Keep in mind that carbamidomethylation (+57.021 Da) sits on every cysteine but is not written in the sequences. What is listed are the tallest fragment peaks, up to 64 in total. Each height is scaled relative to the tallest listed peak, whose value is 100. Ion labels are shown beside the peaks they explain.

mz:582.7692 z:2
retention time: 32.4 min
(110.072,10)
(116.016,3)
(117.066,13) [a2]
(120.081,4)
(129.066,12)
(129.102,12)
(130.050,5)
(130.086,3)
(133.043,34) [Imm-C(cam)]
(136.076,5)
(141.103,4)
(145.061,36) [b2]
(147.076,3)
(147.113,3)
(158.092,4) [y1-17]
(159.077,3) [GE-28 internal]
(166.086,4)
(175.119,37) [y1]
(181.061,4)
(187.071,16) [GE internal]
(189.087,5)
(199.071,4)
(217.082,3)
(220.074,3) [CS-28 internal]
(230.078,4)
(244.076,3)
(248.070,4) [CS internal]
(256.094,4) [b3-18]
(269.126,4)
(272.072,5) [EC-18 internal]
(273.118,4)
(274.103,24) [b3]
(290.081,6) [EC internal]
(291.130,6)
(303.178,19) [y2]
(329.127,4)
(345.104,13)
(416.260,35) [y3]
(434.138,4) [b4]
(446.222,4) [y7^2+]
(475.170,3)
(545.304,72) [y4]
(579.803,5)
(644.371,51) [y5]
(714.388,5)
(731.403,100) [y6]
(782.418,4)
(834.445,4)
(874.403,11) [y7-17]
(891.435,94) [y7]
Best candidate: SGECSVELQR
Chance of being right: 0.99
Modified residues: only the fixed ones; Formula: C45H77N15O19S; Monoisotopic mass: 1163.5241 Da; Backbone bonds with an ion: 8 of 9; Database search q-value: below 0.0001; Protein match: Uncharacterized protein (LOC101244365, A0A3Q7G198)

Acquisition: The specimen is from Solanum lycopersicum. Conditions of this sample: strain: Micro-Tom; material: stamens from 10 mm floral buds. Proteins were cut into peptides with trypsin. The peptides were measured on Q Exactive.